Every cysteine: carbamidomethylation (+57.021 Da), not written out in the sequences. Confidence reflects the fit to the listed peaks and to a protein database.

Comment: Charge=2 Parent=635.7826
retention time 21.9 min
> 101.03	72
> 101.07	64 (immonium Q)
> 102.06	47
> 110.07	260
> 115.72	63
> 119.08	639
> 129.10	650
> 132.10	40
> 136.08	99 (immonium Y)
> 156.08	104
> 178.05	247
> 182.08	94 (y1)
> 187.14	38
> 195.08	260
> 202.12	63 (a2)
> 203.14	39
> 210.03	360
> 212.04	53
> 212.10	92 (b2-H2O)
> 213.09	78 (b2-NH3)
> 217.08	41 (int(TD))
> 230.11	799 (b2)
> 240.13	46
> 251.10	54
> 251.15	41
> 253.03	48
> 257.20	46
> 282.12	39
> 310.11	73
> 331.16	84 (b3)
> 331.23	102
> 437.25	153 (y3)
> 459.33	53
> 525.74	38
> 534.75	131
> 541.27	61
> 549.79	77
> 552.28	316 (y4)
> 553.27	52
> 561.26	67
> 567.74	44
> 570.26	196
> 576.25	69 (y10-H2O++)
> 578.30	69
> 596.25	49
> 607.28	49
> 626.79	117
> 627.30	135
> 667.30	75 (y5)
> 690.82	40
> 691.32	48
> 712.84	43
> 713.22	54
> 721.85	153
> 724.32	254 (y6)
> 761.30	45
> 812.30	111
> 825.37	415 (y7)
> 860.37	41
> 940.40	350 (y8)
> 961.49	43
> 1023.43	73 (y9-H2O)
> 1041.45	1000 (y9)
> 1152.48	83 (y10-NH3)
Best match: TQTDTGDDRVY
Certainty: 0.99
Monoisotopic mass: 1269.5473 Da
Error: +2.6 ppm
Matched intensity: 45%
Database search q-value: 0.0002
From protein: DNA-dependent protein kinase catalytic subunit (PRKDC, P78527)
Position in protein: 398-408
Species: Homo sapiens
Observed mass: 1269.551 Da

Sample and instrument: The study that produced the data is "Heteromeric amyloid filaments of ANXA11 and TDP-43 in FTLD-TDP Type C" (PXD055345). Taxon: Homo sapiens. Sample conditions: material: prefrontal cortex, sarkosyl-insoluble filament extract; clinical group: FTLD-TDP type C; extract: sarkosyl-insoluble, chymotrypsin digest; fraction: 1. Enzyme used for proteolysis: chymotrypsin. MS2 spectra: HCD, acquired on Q Exactive Plus.